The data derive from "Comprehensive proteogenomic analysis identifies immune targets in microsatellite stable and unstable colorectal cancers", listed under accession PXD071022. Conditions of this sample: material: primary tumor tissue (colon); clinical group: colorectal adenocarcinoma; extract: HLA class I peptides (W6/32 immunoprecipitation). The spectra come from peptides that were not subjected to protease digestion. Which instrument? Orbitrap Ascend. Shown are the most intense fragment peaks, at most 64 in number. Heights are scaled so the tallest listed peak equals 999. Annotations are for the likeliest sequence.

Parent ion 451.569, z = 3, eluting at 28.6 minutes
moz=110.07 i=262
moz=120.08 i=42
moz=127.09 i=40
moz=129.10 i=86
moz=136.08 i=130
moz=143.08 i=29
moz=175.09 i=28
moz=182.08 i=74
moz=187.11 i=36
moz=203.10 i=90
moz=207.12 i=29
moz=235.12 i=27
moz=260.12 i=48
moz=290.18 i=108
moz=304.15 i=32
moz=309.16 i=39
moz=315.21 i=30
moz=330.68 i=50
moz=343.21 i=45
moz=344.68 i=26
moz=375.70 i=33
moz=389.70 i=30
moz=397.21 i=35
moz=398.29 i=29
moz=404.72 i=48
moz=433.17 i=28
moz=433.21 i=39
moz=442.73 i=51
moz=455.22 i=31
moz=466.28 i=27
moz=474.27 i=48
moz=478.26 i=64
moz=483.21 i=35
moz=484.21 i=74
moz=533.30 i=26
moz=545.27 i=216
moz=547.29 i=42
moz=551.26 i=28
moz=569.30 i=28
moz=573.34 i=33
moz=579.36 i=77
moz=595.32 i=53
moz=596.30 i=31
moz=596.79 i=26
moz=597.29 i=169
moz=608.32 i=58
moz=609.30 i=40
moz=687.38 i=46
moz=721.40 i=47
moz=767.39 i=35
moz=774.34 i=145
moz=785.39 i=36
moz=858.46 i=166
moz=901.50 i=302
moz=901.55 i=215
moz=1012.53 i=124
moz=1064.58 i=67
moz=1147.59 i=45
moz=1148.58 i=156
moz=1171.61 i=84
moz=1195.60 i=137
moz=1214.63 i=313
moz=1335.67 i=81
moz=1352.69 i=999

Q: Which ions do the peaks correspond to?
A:
immonium Y: 136.08
y1: 182.08
y4++: 290.18
a3: 315.21
b3: 343.21
y6++: 404.72
y3: 466.28
b5: 545.27
y4: 579.36
b7: 774.34
b10: 1171.61
prec: 1352.69

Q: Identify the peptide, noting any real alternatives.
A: RSVSDNDIRKY
Confidence in the match: 99%

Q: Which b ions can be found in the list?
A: b3, b5, b7 and b10.

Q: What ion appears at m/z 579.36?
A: You are looking at y4 at m/z 579.36, which corresponds to the last 4 residues (IRKY), charge 1+.

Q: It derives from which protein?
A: Transitional endoplasmic reticulum ATPase (VCP, P55072), residues 745 to 755.